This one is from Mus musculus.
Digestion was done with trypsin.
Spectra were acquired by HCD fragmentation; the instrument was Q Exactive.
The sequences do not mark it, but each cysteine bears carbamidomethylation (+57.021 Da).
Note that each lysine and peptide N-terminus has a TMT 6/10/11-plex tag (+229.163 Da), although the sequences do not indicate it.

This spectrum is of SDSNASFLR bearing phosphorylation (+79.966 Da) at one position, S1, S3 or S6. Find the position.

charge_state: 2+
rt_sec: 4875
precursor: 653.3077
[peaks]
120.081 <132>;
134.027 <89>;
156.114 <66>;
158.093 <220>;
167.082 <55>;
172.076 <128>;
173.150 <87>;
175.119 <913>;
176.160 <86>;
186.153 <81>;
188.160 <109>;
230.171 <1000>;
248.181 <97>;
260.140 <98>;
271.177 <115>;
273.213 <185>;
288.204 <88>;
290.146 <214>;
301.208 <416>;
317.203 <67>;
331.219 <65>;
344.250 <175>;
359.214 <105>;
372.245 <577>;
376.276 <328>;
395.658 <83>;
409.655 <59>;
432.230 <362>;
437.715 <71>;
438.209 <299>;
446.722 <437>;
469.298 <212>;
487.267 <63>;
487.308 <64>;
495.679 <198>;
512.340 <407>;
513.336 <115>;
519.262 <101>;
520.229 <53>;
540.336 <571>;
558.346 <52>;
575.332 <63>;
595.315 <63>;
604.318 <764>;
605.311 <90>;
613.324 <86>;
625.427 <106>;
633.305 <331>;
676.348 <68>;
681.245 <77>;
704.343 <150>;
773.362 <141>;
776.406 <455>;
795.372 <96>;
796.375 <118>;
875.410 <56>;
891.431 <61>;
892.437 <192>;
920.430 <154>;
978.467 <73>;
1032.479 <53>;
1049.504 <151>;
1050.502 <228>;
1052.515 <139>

The fragment evidence, b3 at 519.262, b4 at 633.305 and b5 at 704.343, agrees with S6 but not with S3. On the basis of b2 at 432.230, b4 at 633.305 and b5 at 704.343, the site that fits is S6, not S1. The modified site is S6, giving SDSNAS(ph)FLR.

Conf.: very high
Ion assignments:
175.119 → y1
288.204 → y2
317.203 → b1
432.230 → b2
519.262 → b3
633.305 → b4
704.343 → b5
158.093 → y1-NH3
271.177 → y2-NH3
575.332 → y5-H3PO4
776.406 → y7-H3PO4
891.431 → y8-H3PO4
773.362 → b6-H3PO4
920.430 → b7-H3PO4
605.311 → a4
676.348 → a5
604.318 → precursor-H3PO4(2+)
120.081 → imm(F)
230.171 → tag ion